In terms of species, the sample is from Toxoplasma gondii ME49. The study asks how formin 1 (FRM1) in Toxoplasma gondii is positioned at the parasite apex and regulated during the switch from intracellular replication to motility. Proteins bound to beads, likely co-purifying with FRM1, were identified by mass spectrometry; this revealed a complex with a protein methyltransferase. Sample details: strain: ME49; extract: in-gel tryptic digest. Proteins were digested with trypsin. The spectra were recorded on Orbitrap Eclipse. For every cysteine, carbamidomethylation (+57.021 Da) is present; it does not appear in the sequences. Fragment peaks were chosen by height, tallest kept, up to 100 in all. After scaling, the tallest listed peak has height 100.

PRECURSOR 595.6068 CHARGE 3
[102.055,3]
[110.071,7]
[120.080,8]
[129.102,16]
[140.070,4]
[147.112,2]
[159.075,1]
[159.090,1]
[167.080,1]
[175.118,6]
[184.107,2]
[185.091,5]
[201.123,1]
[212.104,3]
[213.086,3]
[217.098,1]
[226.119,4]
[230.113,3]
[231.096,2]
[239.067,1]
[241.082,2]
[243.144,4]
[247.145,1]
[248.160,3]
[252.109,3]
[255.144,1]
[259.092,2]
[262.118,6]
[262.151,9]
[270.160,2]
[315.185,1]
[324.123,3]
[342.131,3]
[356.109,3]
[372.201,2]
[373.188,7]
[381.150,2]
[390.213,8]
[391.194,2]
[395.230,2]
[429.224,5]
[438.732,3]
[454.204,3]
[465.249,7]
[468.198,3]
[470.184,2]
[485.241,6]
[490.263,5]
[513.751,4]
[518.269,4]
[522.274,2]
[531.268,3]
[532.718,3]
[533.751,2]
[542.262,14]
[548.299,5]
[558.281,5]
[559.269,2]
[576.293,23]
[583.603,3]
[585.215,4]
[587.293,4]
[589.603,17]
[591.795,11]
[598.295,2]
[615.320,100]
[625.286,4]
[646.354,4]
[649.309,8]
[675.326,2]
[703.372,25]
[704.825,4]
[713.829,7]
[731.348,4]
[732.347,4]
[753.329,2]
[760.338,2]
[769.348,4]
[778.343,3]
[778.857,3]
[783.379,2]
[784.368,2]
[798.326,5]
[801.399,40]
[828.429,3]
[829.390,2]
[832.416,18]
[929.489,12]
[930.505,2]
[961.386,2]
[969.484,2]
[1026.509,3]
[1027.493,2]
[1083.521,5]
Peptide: QTEEDVGGHEGGVVESR, probability 99%
Modifications: none | Molecular formula: C71H113N23O31 | Theoretical neutral mass: 1783.7973 Da | Precursor error: +0.7 ppm | Matched intensity: 38% | Bond coverage: 14 of 16 | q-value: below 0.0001 | Protein: Rhoptry protein, putative (TGME49_315940, S8EQK5) | Organism: Toxoplasma gondii | Precursor neutral mass: 1783.799 Da | Order not shown by the fragments: Q1-T2, G12-V13
Annotation: 102.055 -> E immonium | 110.071 -> H immonium | 175.118 -> y1 | 212.104 -> b2-H2O | 213.086 -> b2-NH3 | 230.113 -> b2 | 252.109 -> internal-GGH | 262.151 -> y2 | 342.131 -> b3-NH3 | 373.188 -> y3-H2O | 381.150 -> internal-GGHE | 391.194 -> y3 | 468.198 -> b9-H2O(2+) | 470.184 -> b4-H2O | 485.241 -> y9(2+) | 490.263 -> y4 | 513.751 -> y10(2+) | 532.718 -> b10-H2O(2+) | 533.751 -> y11-NH3(2+) | 542.262 -> y11(2+) | 585.215 -> b5-H2O | 589.603 -> precursor-H2O(3+) | 591.795 -> y12(2+) | 646.354 -> y6 | 649.309 -> y13(2+) | 703.372 -> y7 | 704.825 -> y14-H2O(2+) | 713.829 -> y14(2+) | 753.329 -> b15-H2O(2+) | 769.348 -> y15-H2O(2+) | 778.343 -> y15(2+) | 798.326 -> b8-H2O | 832.416 -> y8 | 969.484 -> y9 | 1026.509 -> y10 | 1083.521 -> y11